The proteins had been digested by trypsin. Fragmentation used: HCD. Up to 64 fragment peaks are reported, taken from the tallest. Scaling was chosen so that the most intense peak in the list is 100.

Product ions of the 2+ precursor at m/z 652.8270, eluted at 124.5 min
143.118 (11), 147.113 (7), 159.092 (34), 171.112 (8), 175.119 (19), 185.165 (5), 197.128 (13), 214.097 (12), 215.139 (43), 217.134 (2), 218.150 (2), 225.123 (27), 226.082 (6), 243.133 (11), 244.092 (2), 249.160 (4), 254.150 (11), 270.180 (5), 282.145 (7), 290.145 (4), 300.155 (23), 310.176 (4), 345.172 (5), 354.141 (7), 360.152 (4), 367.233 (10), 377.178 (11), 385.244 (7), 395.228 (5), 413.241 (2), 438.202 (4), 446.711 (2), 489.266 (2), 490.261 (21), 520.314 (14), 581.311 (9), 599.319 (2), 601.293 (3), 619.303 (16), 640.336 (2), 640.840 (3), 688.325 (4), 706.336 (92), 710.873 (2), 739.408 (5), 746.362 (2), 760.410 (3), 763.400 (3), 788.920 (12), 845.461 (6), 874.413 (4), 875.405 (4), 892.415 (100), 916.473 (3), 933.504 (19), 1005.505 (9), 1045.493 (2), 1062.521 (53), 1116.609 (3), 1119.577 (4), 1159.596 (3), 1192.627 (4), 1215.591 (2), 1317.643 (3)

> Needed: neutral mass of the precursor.
1303.639 Da; that is (m/z − 1.00728) times 2.

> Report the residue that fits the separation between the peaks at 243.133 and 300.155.
Taking the difference yields 57.022, in agreement with glycine (G), residue mass 57.021.

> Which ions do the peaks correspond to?
y7 (892.415), y6 (706.336), y9 (1062.521), a2 (215.139), W immonium (159.092), b2-H2O (225.123), b3 (300.155), y4 (490.261), y1 (175.119), y5 (619.303), int. LG-CO (143.118), y3 (377.178), b2 (243.133), y8 (1005.505), b5-H2O (581.311), int. LG (171.112), a4 (385.244), b3-H2O (282.145), b4-H2O (395.228), y7-NH3++ (438.202), y3-NH3 (360.152), y2 (290.145), y6-H2O (688.325), y5-H2O (601.293), b5 (599.319), y9-NH3 (1045.493), b4 (413.241), y7++ (446.711)

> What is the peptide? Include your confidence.
ELGLWSELSDR [confident, 99%]
Probable co-eluting peptide: WWGLNEPLYK/2 at m/z 653.34, with y1 (147.113), y2 (310.176), y4 (520.314), y6 (763.400), y8 (933.504), y9 (1119.577)